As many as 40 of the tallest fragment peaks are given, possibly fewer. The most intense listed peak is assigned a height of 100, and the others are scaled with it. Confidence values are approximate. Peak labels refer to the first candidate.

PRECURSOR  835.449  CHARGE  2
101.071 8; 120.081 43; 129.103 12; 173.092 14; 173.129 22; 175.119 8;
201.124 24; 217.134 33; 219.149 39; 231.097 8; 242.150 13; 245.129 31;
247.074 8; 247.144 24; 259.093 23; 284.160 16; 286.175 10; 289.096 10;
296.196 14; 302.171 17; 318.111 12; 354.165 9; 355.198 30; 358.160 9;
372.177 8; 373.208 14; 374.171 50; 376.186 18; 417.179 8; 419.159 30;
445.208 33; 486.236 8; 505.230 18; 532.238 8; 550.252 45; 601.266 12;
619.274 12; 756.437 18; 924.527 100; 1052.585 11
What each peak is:
mz,ion
175.119,y1
756.437,y7
924.527,y9
1052.585,y10
247.144,b2
376.186,b3
505.230,b4
219.149,a2
354.165,int. EEL-H2O
358.160,int. VEE
372.177,int. EEL
101.071,Imm-Q
120.081,Imm-F
Match: FVEELQPAPLGQSVR (confidence 0.99)
Mods: none
Formula: C75H120N20O23
Theoretical neutral mass: 1668.8835 Da
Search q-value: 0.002
Residues whose order the peaks leave open: F1-V2, P7-A8, P9-V14

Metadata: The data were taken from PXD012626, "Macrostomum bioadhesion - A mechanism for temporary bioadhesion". Sample: Macrostomum lignano. Conditions of this sample: strain: DV1. The sample was digested using trypsin. Spectra were acquired by HCD fragmentation; the instrument was Q Exactive.